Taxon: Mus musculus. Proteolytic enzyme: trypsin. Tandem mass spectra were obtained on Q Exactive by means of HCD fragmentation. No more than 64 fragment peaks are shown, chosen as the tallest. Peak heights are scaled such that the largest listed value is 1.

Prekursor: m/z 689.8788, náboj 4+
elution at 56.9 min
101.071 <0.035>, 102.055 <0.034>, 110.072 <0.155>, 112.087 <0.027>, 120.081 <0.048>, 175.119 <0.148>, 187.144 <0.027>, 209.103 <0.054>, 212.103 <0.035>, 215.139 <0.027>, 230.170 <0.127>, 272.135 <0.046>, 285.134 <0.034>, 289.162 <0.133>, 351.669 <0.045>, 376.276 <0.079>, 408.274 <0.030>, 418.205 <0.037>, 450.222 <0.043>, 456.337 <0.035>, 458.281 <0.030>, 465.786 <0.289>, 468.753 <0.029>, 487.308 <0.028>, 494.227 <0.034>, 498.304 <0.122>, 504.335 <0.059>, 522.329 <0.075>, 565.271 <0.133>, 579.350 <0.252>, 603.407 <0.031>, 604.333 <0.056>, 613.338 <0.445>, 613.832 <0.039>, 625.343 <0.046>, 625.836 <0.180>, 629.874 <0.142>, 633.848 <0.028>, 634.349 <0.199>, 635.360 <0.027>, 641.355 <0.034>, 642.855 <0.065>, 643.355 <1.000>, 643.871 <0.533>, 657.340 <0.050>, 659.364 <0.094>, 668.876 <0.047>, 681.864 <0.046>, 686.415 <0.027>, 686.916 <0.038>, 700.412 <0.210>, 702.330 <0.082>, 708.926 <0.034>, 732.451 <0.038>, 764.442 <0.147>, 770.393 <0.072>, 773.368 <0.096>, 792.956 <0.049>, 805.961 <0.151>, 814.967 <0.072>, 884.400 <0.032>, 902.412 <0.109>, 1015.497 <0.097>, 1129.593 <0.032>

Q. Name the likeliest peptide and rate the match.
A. (tmt)-VEK(tmt)DLNELQTLIEAHFENR
ID confidence: 99%
Competing matches: none

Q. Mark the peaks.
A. [(101.071, "Imm-Q"), (102.055, "Imm-E"), (110.072, "Imm-H"), (112.087, "Imm-R-NH3"), (120.081, "Imm-F"), (175.119, "y1"), (187.144, "int(TL-CO)"), (209.103, "int(AH)"), (215.139, "int(TL)"), (230.170, "cleaved tag"), (272.135, "y2-NH3"), (285.134, "int(HF)"), (289.162, "y2"), (351.669, "y5^2"), (408.274, "b3^2"), (418.205, "y3"), (458.281, "b2"), (465.786, "b4^2"), (487.308, "int(EK(tmt))"), (522.329, "b5^2"), (565.271, "y4"), (579.350, "b6^2"), (635.360, "b7-NH3^2"), (643.871, "b7^2"), (700.412, "b8^2"), (702.330, "y5"), (764.442, "b9^2"), (773.368, "y6"), (805.961, "b10-H2O^2"), (814.967, "b10^2"), (884.400, "y7-H2O"), (902.412, "y7"), (1015.497, "y8")]

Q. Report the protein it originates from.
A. Troponin T, cardiac muscle (Tnnt2, P50752), residues 108 to 126.

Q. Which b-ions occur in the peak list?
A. b2, b3, b4, b5, b6, b7, b8, b9 and b10.

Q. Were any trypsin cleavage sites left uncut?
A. Yes, 1: after K3.